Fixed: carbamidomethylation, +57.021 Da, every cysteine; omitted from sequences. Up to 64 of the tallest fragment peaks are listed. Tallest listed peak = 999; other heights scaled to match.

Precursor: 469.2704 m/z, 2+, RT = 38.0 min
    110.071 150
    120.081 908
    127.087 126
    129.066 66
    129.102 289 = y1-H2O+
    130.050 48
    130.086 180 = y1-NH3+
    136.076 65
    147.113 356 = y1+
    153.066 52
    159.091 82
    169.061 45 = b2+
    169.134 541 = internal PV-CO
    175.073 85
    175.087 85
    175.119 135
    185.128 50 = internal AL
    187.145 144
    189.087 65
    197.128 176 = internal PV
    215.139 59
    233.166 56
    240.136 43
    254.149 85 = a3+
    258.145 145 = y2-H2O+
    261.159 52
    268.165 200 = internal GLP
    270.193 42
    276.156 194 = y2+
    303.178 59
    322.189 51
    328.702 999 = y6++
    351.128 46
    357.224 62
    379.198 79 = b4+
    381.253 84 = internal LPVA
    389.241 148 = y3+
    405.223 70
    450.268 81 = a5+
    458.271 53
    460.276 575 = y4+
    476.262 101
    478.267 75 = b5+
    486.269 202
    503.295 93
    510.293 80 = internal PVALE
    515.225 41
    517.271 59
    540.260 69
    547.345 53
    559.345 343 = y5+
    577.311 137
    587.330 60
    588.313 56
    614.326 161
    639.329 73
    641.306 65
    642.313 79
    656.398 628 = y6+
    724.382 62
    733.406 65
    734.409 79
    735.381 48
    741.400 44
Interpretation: [Glu->pyro-Glu]-EGLPVALEK
Match probability: 75%
Precursor neutral mass: 936.526 Da

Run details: Species listed for the study: Homo sapiens and Mus musculus. Sample details: strain: C57BL/6; material: cerebellum; genotype: wild type; extract: whole tissue lysate (8 M urea); method: Orbitrap Exploris 480. Proteolysis: trypsin. Tandem mass spectra were obtained by HCD.